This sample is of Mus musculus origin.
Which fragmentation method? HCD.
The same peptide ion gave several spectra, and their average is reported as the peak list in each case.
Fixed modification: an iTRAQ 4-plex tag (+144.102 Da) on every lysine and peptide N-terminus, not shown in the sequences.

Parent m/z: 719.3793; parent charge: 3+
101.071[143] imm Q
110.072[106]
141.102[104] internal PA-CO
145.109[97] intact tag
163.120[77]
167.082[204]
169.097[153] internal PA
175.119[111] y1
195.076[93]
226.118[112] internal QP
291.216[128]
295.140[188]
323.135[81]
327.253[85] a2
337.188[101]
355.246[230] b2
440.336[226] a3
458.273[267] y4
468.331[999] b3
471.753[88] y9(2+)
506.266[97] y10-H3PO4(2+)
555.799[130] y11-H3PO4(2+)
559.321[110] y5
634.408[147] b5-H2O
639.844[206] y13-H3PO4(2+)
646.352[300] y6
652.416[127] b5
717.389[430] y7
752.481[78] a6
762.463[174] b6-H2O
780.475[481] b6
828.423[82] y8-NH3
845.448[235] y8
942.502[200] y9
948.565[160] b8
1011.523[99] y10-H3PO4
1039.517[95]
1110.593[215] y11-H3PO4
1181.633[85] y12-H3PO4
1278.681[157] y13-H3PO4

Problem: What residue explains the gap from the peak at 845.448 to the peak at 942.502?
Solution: The difference is 97.054, which corresponds to proline (P), residue mass 97.053.

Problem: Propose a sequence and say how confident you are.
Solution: PLLPSQPAVS(+79.97)PQASTPVSR
Conf.: secure, 99%
Close rivals: none found

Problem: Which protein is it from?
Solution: TP53-binding protein 1 (Tp53bp1, P70399), residues 420 to 438.

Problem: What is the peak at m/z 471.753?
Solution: m/z 471.753 is identified as y9(2+), representing the last 9 residues (PQASTPVSR), charge 2+.